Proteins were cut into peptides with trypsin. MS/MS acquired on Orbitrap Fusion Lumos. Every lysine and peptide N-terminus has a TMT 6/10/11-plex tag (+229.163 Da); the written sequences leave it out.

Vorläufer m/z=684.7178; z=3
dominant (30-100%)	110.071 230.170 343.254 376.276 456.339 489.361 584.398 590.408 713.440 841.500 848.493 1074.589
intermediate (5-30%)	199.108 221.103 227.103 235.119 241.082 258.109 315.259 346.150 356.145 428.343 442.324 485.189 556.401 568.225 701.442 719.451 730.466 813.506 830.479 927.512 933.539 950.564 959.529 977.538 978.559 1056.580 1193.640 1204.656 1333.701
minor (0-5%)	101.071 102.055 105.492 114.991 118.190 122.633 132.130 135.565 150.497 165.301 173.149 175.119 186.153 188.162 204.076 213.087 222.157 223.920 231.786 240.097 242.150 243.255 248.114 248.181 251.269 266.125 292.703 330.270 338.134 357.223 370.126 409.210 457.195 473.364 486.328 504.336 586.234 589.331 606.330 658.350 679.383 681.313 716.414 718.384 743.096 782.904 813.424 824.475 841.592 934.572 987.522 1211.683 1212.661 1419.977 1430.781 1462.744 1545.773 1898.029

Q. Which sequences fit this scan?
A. LIQEQHPEEETIK
Confidence: confident, 99%
Competing matches: none close

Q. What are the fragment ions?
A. 376.276 [y1], 489.361 [y2], 590.408 [y3], 719.451 [y4], 848.493 [y5], 977.538 [y6], 1074.589 [y7], 606.330 [y8++], 343.254 [b1], 456.339 [b2], 584.398 [b3], 713.440 [b4], 841.500 [b5], 978.559 [b6], 1204.656 [b8], 1333.701 [b9], 1462.744 [b10], 701.442 [y4-H2O], 830.479 [y5-H2O], 959.529 [y6-H2O], 1056.580 [y7-H2O], 1193.640 [y8-H2O], 824.475 [b5-NH3], 658.350 [b9-H2O++], 1545.773 [b11-H2O], 315.259 [a1], 428.343 [a2], 556.401 [a3], 813.506 [a5], 950.564 [a6], 199.108 [internal PE-CO], 227.103 [internal PE], 235.119 [internal HP], 240.097 [internal QE-H2O], 242.150 [internal IQ], 258.109 [internal QE], 266.125 [internal QH], 338.134 [internal PEE-H2O], 356.145 [internal PEE], 485.189 [internal PEEE], 586.234 [internal PEEET], 101.071 [imm. Q], 102.055 [imm. E], 110.071 [imm. H], 230.170 [cleaved tag]

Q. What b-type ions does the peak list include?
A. b1, b2, b3, b4, b5, b6, b8, b9 and b10.

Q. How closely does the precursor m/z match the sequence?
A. m/z (calc) = 684.7174; error = +0.5 ppm.

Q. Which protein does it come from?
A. Spectrin alpha chain, non-erythrocytic 1 (SPTAN1, A0A8I3Q1F4), residues 215 to 227 (not unique: other genes encoding it, 6).

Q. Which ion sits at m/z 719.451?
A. The peak at m/z 719.451 is assigned to y4, which represents the last 4 residues (ETIK), charge 1+.